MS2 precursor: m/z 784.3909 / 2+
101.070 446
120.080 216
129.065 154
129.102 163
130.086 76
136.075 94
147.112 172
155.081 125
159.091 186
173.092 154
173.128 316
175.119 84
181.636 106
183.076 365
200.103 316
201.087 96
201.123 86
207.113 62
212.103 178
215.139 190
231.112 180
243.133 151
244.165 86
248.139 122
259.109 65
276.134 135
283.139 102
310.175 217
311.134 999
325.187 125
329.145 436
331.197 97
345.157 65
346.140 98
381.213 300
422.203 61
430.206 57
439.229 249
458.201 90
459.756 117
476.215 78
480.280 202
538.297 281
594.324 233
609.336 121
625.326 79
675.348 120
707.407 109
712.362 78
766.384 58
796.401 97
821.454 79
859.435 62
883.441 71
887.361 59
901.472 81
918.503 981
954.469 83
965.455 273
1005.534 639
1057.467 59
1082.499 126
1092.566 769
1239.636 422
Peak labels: 147.112: y1, 310.175: y2, 381.213: y3, 480.280: y4, 594.324: y5, 707.407: y6, 821.454: y7, 918.503: y8, 459.756: y8++, 1005.534: y9, 1092.566: y10, 1239.636: y11, 201.087: b2, 329.145: b3, 476.215: b4, 129.102: y1-H2O, 130.086: y1-NH3, 901.472: y8-NH3, 675.348: y12-H2O++, 183.076: b2-H2O, 311.134: b3-H2O, 458.201: b4-H2O, 173.092: a2, 200.103: int(AQ), 212.103: int(PN), 248.139: int(QF-CO), 276.134: int(QF), 325.187: int(PNL), 439.229: int(PNLN), 538.297: int(PNLNV), 609.336: int(PNLNVA), 101.070: immonium Q, 120.080: immonium F, 136.075: immonium Y
Possible identities:
- EAQFSSPNLNVAYK, probability 0.99
Formula: C70H106N18O23 | Error: -0.4 ppm | Matched intensity: 73% | Cleavages seen: 12 of 13

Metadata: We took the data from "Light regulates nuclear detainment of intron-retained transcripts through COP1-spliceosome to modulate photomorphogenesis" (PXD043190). This sample is of Arabidopsis thaliana origin. Sample details: genotype: DCS3 overexpression (HA tag); treatment: immunoprecipitation bait DCS3 (HA tag). Proteolysis was carried out with trypsin. Mass spectrometer Orbitrap Fusion, fragmentation HCD.